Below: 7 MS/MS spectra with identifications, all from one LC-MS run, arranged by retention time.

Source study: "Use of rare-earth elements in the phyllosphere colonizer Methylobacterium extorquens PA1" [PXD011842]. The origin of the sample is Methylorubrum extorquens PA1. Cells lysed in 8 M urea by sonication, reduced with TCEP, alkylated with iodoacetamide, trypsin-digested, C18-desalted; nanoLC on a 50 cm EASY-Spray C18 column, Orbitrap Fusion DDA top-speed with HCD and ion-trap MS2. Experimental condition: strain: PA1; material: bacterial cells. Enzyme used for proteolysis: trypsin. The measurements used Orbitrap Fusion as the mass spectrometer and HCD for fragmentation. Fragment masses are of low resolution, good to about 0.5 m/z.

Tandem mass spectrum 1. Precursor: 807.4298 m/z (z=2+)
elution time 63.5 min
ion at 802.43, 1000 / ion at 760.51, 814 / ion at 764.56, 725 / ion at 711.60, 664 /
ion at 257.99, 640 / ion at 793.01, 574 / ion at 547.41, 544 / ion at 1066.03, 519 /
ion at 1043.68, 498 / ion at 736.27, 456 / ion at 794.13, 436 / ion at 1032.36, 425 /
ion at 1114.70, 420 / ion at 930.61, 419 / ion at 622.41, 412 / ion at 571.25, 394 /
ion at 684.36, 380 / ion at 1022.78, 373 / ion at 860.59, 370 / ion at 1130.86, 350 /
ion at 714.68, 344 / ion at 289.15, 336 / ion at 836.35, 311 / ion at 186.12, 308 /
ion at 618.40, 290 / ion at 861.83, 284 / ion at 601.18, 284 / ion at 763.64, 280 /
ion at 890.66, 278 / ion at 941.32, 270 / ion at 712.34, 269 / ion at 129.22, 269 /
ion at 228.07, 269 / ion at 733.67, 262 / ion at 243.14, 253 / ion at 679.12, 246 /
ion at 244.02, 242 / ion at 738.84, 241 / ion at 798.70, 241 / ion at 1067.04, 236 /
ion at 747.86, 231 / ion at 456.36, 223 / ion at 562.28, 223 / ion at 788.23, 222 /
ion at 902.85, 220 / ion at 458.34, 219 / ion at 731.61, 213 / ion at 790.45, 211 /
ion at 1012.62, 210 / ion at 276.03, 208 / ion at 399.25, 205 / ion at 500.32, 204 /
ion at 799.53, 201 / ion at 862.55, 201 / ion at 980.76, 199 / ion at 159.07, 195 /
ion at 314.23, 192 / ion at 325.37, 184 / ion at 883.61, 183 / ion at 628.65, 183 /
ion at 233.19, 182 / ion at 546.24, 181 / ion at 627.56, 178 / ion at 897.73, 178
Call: DAAIEALKAEIAENR
Certainty: very high
Molecular formula: C68H116N20O25 | Explained intensity: 29% | Observed mass: 1612.845 Da
Fragment assignments: 159.07: a2+, 257.99: b3+, 289.15: y2+, 500.32: b5+, 571.25: b6+, 622.41: y11++, 679.12: y12++, 684.36: b7+, 714.68: y13++, 798.70: prec-H2O++, 802.43: y7+, 883.61: b9+, 930.61: y8+, 1012.62: b10+, 1043.68: y9+, 1114.70: y10+

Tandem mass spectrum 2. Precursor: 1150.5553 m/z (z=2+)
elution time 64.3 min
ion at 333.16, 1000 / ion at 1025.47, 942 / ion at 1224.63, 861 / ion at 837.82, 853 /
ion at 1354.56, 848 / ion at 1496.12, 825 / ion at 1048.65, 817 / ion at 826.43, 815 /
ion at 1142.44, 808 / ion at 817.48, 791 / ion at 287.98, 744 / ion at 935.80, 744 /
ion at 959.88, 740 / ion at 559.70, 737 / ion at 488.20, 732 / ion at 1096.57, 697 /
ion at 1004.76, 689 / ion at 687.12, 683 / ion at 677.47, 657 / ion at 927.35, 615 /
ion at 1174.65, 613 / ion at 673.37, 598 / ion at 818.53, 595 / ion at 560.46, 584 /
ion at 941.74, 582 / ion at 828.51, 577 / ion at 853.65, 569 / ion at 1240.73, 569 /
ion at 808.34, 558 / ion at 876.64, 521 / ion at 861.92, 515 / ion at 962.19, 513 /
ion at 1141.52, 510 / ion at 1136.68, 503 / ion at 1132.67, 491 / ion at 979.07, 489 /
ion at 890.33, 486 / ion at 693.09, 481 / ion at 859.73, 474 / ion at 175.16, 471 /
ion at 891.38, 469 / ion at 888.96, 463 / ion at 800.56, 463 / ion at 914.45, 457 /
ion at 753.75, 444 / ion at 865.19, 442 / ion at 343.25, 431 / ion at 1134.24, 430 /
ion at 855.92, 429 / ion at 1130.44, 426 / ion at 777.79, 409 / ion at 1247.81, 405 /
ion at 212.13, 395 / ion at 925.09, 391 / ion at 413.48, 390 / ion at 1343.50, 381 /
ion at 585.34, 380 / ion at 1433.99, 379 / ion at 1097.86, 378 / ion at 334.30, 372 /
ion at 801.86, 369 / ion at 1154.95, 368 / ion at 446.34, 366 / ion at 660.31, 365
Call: LFDTAEQAAEKAGDSYVTVER
Certainty: high
Molecular formula: C99H154N26O37 | Explained intensity: 14% | Organism: Methylorubrum extorquens | Observed mass: 2299.096 Da
Fragment assignments: 175.16: y1+, 677.47: b6+ or y12++, 853.65: y7+, 876.64: b8+, 1025.47: y9+, 1096.57: y10+, 1141.52: prec-H2O++, 1224.63: y11+

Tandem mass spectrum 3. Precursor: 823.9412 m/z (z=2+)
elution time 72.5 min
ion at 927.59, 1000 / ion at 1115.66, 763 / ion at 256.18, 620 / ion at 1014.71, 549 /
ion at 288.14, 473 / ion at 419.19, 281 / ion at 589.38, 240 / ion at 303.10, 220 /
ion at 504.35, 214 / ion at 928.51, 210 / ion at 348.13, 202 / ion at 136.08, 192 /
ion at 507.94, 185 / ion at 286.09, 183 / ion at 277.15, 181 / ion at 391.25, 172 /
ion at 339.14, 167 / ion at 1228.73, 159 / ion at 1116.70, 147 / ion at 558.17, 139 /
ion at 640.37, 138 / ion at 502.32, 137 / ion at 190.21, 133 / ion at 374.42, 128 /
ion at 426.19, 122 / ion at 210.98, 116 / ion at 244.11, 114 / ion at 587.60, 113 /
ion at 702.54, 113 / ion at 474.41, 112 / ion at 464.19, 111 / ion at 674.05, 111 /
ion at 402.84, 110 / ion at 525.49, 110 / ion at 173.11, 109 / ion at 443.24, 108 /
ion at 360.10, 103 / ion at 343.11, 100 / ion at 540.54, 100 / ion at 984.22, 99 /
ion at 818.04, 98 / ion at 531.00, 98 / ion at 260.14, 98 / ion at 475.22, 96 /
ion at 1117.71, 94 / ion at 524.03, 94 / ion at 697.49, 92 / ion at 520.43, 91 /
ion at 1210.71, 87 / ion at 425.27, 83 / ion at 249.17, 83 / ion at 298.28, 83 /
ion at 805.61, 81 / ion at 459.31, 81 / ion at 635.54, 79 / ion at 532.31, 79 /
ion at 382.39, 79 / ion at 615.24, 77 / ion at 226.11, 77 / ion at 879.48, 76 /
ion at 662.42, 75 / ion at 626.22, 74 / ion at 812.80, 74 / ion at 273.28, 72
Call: AALYLTSPQIDADLR
Certainty: very high
Molecular formula: C73H119N19O24 | Explained intensity: 51% | Organism: Methylorubrum extorquens | Observed mass: 1645.868 Da
Fragment assignments: 136.08: imm Y, 256.18: b3+, 288.14: y2+, 391.25: a4+, 419.19: b4+, 474.41: y4+, 504.35: a5+, 507.94: y9++, 532.31: b5+, 589.38: y5+, 702.54: y6+, 927.59: y8+, 1014.71: y9+, 1115.66: y10+, 1116.70: y10+ isotope, 1210.71: y11-H2O+, 1228.73: y11+

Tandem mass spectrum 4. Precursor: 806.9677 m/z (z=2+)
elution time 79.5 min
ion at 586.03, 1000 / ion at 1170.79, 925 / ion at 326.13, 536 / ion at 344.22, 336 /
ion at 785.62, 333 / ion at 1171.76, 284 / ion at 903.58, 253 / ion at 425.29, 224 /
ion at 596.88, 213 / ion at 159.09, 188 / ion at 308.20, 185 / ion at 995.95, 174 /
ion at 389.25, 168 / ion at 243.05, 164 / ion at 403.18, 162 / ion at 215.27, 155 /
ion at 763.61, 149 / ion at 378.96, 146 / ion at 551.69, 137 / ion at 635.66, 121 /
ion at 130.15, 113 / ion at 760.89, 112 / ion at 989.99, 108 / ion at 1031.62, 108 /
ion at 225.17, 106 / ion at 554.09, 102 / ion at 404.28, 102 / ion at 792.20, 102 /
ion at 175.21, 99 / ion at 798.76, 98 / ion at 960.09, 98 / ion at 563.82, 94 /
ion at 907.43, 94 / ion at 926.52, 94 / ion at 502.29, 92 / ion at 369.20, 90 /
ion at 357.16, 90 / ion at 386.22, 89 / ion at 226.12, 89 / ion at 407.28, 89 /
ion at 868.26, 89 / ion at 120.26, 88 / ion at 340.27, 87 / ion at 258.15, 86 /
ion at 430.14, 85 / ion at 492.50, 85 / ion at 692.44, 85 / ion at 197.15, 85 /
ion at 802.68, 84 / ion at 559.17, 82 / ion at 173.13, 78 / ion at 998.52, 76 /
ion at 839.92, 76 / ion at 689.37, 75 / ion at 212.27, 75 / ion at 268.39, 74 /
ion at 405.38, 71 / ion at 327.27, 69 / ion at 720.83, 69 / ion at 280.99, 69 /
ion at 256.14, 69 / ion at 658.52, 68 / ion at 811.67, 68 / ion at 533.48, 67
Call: ELTVPGLTQSVVLTR
Certainty: very high
Molecular formula: C71H125N19O23 | Explained intensity: 48% | Observed mass: 1611.921 Da
Fragment assignments: 175.21: y1+, 215.27: a2+, 225.17: b2-H2O+, 243.05: b2+, 258.15: y2-H2O+, 326.13: b3-H2O+, 344.22: b3+, 389.25: y3+, 425.29: b4-H2O+, 586.03: y11++, 635.66: y12++, 692.44: b7-H2O+, 802.68: y7+, 811.67: b8+, 903.58: y8+, 1170.79: y11+, 1171.76: y11+ isotope

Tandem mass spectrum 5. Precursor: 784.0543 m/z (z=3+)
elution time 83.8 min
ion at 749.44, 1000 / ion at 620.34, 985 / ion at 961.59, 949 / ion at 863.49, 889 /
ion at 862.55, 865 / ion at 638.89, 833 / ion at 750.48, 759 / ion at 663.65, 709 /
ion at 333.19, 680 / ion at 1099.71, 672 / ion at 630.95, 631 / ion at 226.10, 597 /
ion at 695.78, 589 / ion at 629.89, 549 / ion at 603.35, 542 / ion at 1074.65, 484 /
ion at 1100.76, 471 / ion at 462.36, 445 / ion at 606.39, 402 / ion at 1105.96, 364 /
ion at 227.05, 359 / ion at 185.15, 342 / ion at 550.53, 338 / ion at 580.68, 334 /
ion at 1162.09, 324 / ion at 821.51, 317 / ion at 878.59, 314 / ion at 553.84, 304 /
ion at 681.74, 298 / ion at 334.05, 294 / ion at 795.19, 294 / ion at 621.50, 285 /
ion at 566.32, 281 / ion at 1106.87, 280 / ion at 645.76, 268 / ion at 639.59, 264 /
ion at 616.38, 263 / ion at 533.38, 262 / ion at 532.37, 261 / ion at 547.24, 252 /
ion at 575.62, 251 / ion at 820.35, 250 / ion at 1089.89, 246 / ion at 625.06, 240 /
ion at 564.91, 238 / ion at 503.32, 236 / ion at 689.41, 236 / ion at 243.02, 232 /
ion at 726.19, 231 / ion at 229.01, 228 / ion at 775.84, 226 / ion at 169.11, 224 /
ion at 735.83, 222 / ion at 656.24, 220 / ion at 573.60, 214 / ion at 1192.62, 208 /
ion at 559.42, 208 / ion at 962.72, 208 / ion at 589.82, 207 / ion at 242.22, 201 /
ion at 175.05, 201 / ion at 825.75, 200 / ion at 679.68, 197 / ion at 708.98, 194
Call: NRDGFVMGEGAAALVLESAESAR
Certainty: very high
Molecular formula: C98H160N30O35S | Explained intensity: 40% | Observed mass: 2349.141 Da
Fragment assignments: 175.05: y1+, 333.19: y3+, 462.36: y4+, 532.37: b10++, 533.38: y5+, 573.60: y11++, 603.35: b12++, 620.34: y6+, 621.50: y6+ isotope, 629.89: b13-H2O++, 638.89: b13++, 689.41: b6+, 695.78: b14++, 749.44: y7+, 820.35: b7+, 862.55: y8+, 961.59: y9+, 962.72: y9+ isotope, 1074.65: y10+

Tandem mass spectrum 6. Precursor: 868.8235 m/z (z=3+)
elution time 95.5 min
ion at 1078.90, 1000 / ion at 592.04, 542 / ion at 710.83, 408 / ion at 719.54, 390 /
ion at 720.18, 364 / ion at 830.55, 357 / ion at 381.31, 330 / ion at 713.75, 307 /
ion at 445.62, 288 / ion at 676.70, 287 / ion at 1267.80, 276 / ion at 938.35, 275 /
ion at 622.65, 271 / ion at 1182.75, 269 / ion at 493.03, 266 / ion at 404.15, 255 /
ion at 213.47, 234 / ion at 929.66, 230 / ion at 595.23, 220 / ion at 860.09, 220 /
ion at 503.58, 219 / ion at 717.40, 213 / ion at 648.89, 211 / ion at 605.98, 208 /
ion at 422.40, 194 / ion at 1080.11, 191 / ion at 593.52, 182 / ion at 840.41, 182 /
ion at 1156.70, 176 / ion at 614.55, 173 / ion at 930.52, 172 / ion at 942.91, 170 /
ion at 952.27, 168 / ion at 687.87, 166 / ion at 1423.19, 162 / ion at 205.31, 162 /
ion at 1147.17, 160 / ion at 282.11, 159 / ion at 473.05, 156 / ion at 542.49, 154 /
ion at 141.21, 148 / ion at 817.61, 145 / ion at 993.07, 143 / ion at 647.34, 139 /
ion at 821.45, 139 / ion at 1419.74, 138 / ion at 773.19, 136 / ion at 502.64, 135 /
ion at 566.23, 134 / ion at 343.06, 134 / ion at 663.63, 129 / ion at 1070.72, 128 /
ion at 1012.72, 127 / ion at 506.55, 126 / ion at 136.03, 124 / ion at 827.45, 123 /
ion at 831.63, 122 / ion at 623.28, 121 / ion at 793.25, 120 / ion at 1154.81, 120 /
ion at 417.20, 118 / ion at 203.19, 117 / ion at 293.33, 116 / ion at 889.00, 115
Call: GRIPPTINYAVPDPALVLDVVGTAR
Certainty: high
Molecular formula: C118H194N32O34 | Explained intensity: 24% | Organism: Methylorubrum extorquens | Observed mass: 2603.449 Da
Fragment assignments: 136.03: imm Y, 404.15: y4+, 503.58: y5+ or b5-H2O+, 542.49: b10++, 592.04: b11++, 605.98: y12++, 663.63: y13++, 717.40: y7+, 773.19: b15-H2O++, 830.55: y8+, 831.63: y8+ isotope, 929.66: y9+, 930.52: y9+ isotope, 1012.72: b9+, 1182.75: b11+

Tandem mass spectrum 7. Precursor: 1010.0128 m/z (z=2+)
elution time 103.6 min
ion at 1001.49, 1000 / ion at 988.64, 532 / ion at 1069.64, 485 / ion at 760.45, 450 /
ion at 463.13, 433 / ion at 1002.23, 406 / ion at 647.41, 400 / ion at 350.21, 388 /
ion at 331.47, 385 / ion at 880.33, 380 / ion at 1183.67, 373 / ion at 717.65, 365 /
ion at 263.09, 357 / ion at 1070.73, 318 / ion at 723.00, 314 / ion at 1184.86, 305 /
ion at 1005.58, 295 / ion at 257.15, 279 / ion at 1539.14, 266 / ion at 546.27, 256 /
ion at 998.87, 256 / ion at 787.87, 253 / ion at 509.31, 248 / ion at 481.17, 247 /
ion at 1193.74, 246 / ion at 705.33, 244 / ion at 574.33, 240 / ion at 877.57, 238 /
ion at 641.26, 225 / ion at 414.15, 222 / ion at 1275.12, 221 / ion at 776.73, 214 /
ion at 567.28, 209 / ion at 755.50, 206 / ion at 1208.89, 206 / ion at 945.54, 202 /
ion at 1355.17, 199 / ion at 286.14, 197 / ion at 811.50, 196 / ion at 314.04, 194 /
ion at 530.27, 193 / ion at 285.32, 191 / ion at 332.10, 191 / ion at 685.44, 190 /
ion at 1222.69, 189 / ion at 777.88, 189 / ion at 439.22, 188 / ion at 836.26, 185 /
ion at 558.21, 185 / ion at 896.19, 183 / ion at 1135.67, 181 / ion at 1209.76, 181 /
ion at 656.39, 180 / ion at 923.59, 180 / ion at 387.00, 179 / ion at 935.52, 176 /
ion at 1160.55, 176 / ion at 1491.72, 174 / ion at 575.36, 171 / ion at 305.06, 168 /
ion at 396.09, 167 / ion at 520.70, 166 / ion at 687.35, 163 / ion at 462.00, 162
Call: DM[Oxidation]SMLEINPLVLTGDGGLK
Certainty: very high
Molecular formula: C86H147N21O30S2 | Explained intensity: 35% | Organism: Methylorubrum extorquens | Observed mass: 2018.011 Da
Fragment assignments: 263.09: b2+, 332.10: b3-H2O+, 350.21: b3+, 463.13: b4-H2O+, 481.17: b4+, 546.27: y6+, 647.41: y7+, 705.33: b6-H2O+, 760.45: y8+, 836.26: b7+, 1001.49: prec-H2O++, 1069.64: y11+, 1070.73: y11+ isotope, 1160.55: b10+, 1183.67: y12+, 1184.86: y12+ isotope